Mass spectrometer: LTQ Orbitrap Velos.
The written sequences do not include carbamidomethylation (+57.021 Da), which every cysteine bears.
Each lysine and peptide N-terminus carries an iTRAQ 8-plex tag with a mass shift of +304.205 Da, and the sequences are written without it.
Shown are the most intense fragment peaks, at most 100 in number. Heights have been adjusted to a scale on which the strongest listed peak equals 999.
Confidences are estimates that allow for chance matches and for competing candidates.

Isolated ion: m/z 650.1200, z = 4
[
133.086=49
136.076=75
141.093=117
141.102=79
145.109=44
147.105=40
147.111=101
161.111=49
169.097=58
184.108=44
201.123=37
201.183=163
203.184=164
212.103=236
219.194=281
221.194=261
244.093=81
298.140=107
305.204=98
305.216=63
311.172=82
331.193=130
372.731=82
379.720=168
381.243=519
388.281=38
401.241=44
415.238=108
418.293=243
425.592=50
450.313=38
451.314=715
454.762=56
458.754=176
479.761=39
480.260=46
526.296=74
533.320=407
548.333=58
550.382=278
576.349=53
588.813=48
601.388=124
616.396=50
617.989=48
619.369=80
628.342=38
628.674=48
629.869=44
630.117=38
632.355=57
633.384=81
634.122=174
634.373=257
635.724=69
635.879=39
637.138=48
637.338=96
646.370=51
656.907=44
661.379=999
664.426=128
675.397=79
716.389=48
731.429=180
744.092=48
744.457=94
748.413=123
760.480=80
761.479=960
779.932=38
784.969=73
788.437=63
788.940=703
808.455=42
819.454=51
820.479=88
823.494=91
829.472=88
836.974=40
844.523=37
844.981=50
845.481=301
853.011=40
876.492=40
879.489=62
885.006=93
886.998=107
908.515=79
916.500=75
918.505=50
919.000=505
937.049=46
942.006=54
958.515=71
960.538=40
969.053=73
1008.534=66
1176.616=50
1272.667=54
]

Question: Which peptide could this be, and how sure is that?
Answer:
1) IDQPAEAKDIM(ox)PNVK (0.99)

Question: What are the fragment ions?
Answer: 141.10 int PA-CO | 169.10 int PA | 184.11 int PN-CO | 212.10 int PN | 244.09 int DQ | 298.14 int PAE | 305.22 cleaved tag | 311.17 int PNV | 372.73 y4-NH3^2+ | 381.24 y4^2+ | 418.29 b1 | 451.31 y1 | 454.76 y5^2+ | 533.32 b2 | 548.33 int KD | 550.38 y2 | 619.37 int AKD | 633.38 a3 | 634.12 precursor-CH4SO^4+ | 634.37 precursor-CH4SO^4+ iso1 | 646.37 y12^3+ | 661.38 b3 | 664.43 y3 | 731.43 b8^2+ | 744.46 y4-NH3 | 748.41 int EAKD | 761.48 y4 | 779.93 b9-H2O^2+ | 784.97 y8^2+ | 788.94 b9^2+ | 808.46 int KDIM(ox) | 820.48 y9^2+ | 829.47 b5 | 836.97 b10-NH3^2+ | 844.52 y5-CH4SO | 845.48 b10^2+ | 853.01 y10-CH4SO^2+ | 876.49 y10-NH3^2+ | 885.01 y10^2+ | 908.52 y5 | 916.50 int PAEAKD | 919.00 b11^2+ | 937.05 y12-CH4SO^2+ | 958.52 b6 | 960.54 y12-NH3^2+ | 969.05 y12^2+

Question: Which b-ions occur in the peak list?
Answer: b1, b2, b3, b5, b6, b8, b9, b10 and b11.

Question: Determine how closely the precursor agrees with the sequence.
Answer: Calc. m/z 650.1238, error -5.9 ppm.

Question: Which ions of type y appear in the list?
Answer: y1, y2, y3, y4, y5, y8, y9, y10 and y12.

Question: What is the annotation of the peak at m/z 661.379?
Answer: You are looking at b3 at m/z 661.379, which corresponds to the first 3 residues (IDQ), charge 1+.